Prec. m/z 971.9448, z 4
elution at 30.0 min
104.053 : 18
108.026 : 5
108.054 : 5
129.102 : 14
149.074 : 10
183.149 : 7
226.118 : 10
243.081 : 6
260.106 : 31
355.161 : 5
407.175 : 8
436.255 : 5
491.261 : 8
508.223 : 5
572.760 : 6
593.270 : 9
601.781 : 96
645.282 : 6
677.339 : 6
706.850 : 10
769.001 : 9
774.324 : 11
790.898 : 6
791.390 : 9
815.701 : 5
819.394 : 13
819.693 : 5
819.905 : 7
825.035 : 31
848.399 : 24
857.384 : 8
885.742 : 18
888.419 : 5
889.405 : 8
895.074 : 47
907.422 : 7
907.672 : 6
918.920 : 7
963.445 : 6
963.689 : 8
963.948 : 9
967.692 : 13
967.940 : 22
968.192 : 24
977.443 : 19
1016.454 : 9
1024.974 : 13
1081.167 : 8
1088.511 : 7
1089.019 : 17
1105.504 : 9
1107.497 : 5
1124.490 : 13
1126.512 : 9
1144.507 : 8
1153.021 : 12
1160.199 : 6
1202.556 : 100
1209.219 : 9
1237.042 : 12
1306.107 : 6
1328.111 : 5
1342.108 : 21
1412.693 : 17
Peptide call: MQFTHEIEQMCCVKKGCNHGPAPIPQEGNWTQSR
Conf.: 0.99
Mods: none
Precursor error: +0.7 ppm
Cleavages seen: 19 of 33
Measured neutral mass: 3883.750 Da
Stretches of unproven order: M1-Q2, I7-E8, M10-K14, G16-H19, P21-A22, G28-N29, T31-R34
Peak assignments: 1202.556 (y10), 601.781 (y10++), 895.074 (b24+++), 260.106 (b2), 825.035 (b22+++), 848.399 (y7), 968.192 (precursor-NH3++++ 13C2), 967.940 (precursor-NH3++++ 13C), 1342.108 (b24++), 977.443 (y8), 104.053 (Imm-M), 1412.693 (y12), 1089.019 (y20++), 1124.490 (b19++), 967.692 (precursor-NH3++++), 1024.974 (y19++), 1237.042 (b22++), 774.324 (b6), 706.850 (y12++), 226.118 (internal PQ), 1209.219 (y32+++), 1016.454 (b8), 1126.512 (y30+++), 769.001 (b20+++), 1105.504 (y9), 593.270 (y10-NH3++), 857.384 (b23+++), 407.175 (b3), 491.261 (y4), 1144.507 (b9), 918.920 (b15++), 1160.199 (y31+++), 572.760 (b9++), 645.282 (b5), 243.081 (b2-NH3), 790.898 (y14++), 677.339 (y5), 436.255 (internal PIPQ), 508.223 (b4), 355.161 (internal PQE)

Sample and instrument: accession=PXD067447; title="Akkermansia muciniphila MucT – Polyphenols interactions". Material from Akkermansia muciniphila ATCC BAA-835 was analysed. Sample details: strain: MucT (ATCC BAA-835); material: cells; medium: basal medium; treatment: vehicle control; time: 21 h. Proteins were subjected to digestion with trypsin. For these measurements the instrument was Orbitrap Exploris 480 and fragmentation was done by HCD.